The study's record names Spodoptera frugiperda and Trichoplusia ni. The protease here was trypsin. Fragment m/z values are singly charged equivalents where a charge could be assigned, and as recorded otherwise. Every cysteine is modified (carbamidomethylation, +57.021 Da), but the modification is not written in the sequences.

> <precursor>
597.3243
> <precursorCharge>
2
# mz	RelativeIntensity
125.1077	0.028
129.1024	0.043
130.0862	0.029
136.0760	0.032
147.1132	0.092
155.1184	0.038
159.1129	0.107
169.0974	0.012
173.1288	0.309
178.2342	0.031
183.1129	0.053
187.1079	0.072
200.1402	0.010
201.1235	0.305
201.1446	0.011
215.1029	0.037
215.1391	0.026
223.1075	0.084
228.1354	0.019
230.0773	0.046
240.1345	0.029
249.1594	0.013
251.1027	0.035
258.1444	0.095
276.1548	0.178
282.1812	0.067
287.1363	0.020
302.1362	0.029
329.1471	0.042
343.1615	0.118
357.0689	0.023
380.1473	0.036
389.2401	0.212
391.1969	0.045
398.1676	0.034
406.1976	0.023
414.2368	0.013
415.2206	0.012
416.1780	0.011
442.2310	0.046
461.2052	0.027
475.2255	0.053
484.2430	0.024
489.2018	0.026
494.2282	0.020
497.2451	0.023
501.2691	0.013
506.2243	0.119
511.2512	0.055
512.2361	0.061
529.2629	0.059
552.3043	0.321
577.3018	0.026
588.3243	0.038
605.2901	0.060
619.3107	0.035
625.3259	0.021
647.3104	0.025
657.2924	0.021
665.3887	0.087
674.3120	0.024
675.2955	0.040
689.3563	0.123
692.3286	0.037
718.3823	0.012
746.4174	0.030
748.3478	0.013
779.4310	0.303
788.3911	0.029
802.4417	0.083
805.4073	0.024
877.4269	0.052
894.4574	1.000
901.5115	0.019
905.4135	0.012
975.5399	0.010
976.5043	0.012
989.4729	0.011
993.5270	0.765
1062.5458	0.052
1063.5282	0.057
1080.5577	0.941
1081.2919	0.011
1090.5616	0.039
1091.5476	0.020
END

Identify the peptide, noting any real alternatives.
- LSVDNLYIEK (prob. 0.99)

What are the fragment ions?
129.1024 -> y1-18 | 130.0862 -> y1-17 | 136.0760 -> imm. Y | 147.1132 -> y1 | 159.1129 -> internal SV-28 | 169.0974 -> internal SV-18 | 173.1288 -> a2 | 183.1129 -> b2-18 | 187.1079 -> internal SV | 200.1402 -> internal NL-28 | 201.1235 -> b2 | 215.1029 -> internal VD | 228.1354 -> internal NL | 230.0773 -> internal DN | 258.1444 -> y2-18 | 276.1548 -> y2 | 282.1812 -> b3-18 | 302.1362 -> internal SVD | 329.1471 -> internal VDN | 343.1615 -> internal DNL | 389.2401 -> y3 | 391.1969 -> internal NLY | 406.1976 -> internal YIE | 415.2206 -> b4 | 416.1780 -> internal SVDN | 442.2310 -> internal VDNL | 501.2691 -> a5 | 506.2243 -> internal DNLY | 511.2512 -> b5-18 | 512.2361 -> b5-17 | 529.2629 -> b5 | 552.3043 -> y4 | 588.3243 -> parent-18^2 | 625.3259 -> b6-17 | 665.3887 -> y5 | 779.4310 -> y6 | 788.3911 -> b7-17 | 805.4073 -> b7 | 877.4269 -> y7-17 | 894.4574 -> y7 | 976.5043 -> y8-17 | 993.5270 -> y8 | 1062.5458 -> y9-18 | 1063.5282 -> y9-17 | 1080.5577 -> y9